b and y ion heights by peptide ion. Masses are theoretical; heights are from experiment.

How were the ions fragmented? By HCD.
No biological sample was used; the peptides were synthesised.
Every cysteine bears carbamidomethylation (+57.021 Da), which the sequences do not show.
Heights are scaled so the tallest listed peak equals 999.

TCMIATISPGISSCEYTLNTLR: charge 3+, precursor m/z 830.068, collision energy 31
mass=175.119; i=208; label=y1+
mass=252.150; i=6; label=y4++
mass=262.086; i=157; label=b2+
mass=288.203; i=68; label=y2+
mass=393.126; i=205; label=b3+
mass=503.294; i=142; label=y4+
mass=506.210; i=91; label=b4+
mass=577.247; i=52; label=b5+
mass=616.378; i=108; label=y5+
mass=678.295; i=45; label=b6+
mass=717.425; i=193; label=y6+
mass=728.859; i=6; label=y12++
mass=757.369; i=8; label=y13++
mass=791.379; i=31; label=b7+
mass=805.896; i=158; label=y14++
mass=849.412; i=34; label=y15++
mass=878.411; i=999; label=b8+
mass=880.489; i=150; label=y7+
mass=905.954; i=7; label=y16++
mass=956.478; i=3; label=y17++
mass=991.996; i=11; label=y18++
mass=1009.531; i=159; label=y8+
mass=1032.485; i=50; label=b10+
mass=1114.058; i=10; label=y20++
mass=1169.562; i=132; label=y9+
mass=1256.594; i=148; label=y10+
mass=1319.633; i=163; label=b13+
mass=1343.626; i=172; label=y11+
mass=1456.710; i=13; label=y12+
mass=1513.732; i=34; label=y13+
mass=1610.784; i=60; label=y14+
mass=1697.816; i=12; label=y15+

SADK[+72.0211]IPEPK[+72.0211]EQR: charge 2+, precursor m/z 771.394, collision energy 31
mass=159.076; i=62; label=b2+
mass=175.119; i=85; label=y1+
mass=274.103; i=31; label=b3+
mass=303.178; i=30; label=y2+
mass=432.220; i=16; label=y3+
mass=474.219; i=329; label=b4+
mass=478.246; i=70; label=y7++
mass=587.304; i=74; label=b5+
mass=632.336; i=34; label=y4+
mass=684.356; i=6; label=b6+
mass=729.389; i=185; label=y5+
mass=813.399; i=5; label=b7+
mass=858.432; i=7; label=y6+
mass=955.484; i=999; label=y7+
mass=1068.568; i=64; label=y8+
mass=1268.684; i=13; label=y9+
mass=1383.711; i=13; label=y10+

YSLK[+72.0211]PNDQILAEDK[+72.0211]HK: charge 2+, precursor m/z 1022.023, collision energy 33
mass=147.113; i=40; label=y1+
mass=251.103; i=137; label=b2+
mass=284.172; i=77; label=y2+
mass=364.187; i=44; label=b3+
mass=484.288; i=141; label=y3+
mass=564.303; i=78; label=b4+
mass=599.315; i=83; label=y4+
mass=728.357; i=123; label=y5+
mass=740.376; i=125; label=y12++
mass=799.394; i=204; label=y6+
mass=840.434; i=111; label=y13++
mass=912.479; i=245; label=y7+
mass=1025.563; i=91; label=y8+
mass=1153.621; i=70; label=y9+
mass=1268.648; i=88; label=y10+
mass=1382.691; i=56; label=y11+
mass=1479.744; i=999; label=y12+
mass=1679.860; i=64; label=y13+